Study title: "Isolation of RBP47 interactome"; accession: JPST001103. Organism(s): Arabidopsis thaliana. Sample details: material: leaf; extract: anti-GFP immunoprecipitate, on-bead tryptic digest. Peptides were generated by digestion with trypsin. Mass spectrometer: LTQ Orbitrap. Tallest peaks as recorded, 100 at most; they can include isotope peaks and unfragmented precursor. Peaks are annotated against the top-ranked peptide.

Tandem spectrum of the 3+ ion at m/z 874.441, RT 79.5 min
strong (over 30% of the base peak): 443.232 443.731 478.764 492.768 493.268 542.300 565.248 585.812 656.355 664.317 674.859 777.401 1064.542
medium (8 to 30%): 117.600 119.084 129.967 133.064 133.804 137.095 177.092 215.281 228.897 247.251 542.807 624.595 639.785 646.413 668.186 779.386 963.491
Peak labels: 443.232 b8++, 443.731 b8++ isotope, 492.768 b9++, 493.268 b9++ isotope, 542.300 b10++, 542.807 b10++ isotope, 565.248 y5, 585.812 b11++, 664.317 y6, 777.401 y7, 779.386 b15++, 963.491 y9, 1064.542 y10
Shortlist:
  LPSHALHEVVSSANDTSVIVSDDTK (90%)
Chemical formula: C111H181N31O42 | Theoretical neutral mass: 2620.2980 Da | Matched intensity: 63% | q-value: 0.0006 | Observed mass: 2620.301 Da | Residues whose order the peaks leave open: L1-E8, S12-D15, S17-V18, S21-K25